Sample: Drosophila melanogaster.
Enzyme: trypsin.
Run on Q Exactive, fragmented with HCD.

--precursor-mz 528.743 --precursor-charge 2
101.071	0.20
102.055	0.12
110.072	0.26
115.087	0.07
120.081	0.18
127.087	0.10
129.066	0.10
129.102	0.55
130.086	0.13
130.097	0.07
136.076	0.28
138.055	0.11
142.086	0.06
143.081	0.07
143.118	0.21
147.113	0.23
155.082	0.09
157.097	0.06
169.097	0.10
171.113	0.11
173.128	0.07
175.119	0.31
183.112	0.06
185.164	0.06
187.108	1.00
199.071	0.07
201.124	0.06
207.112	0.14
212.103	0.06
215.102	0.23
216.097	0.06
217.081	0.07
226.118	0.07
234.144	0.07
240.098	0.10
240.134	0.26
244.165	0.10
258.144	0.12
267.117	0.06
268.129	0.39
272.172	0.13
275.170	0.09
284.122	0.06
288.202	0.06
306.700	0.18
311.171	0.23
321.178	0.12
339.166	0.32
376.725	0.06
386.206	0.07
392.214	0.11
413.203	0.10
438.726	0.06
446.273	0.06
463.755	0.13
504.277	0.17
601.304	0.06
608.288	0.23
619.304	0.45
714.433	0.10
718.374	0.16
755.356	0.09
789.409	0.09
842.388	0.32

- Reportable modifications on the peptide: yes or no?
  Nope.

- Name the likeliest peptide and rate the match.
  DVSFSEASSK [fairly high]

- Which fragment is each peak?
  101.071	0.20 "?"
102.055	0.12 "Imm-E"
110.072	0.26 "?"
115.087	0.07 "?"
120.081	0.18 "Imm-F"
127.087	0.10 "?"
129.066	0.10 "?"
129.102	0.55 "y1-H2O"
130.086	0.13 "y1-NH3"
130.097	0.07 "?"
136.076	0.28 "?"
138.055	0.11 "?"
142.086	0.06 "?"
143.081	0.07 "?"
143.118	0.21 "?"
147.113	0.23 "y1"
155.082	0.09 "?"
157.097	0.06 "?"
169.097	0.10 "?"
171.113	0.11 "?"
173.128	0.07 "?"
175.119	0.31 "?"
183.112	0.06 "?"
185.164	0.06 "?"
187.108	1.00 "a2"
199.071	0.07 "?"
201.124	0.06 "?"
207.112	0.14 "?"
212.103	0.06 "?"
215.102	0.23 "b2"
216.097	0.06 "?"
217.081	0.07 "?"
226.118	0.07 "?"
234.144	0.07 "y2"
240.098	0.10 "?"
240.134	0.26 "?"
244.165	0.10 "?"
258.144	0.12 "?"
267.117	0.06 "?"
268.129	0.39 "?"
272.172	0.13 "?"
275.170	0.09 "?"
284.122	0.06 "b3-H2O"
288.202	0.06 "?"
306.700	0.18 "?"
311.171	0.23 "?"
321.178	0.12 "y3"
339.166	0.32 "?"
376.725	0.06 "?"
386.206	0.07 "?"
392.214	0.11 "y4"
413.203	0.10 "?"
438.726	0.06 "?"
446.273	0.06 "?"
463.755	0.13 "?"
504.277	0.17 "?"
601.304	0.06 "?"
608.288	0.23 "y6"
619.304	0.45 "?"
714.433	0.10 "?"
718.374	0.16 "?"
755.356	0.09 "y7"
789.409	0.09 "?"
842.388	0.32 "y8"

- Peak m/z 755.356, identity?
  You are looking at y7 at m/z 755.356, which corresponds to the last 7 residues (FSEASSK), charge 1+.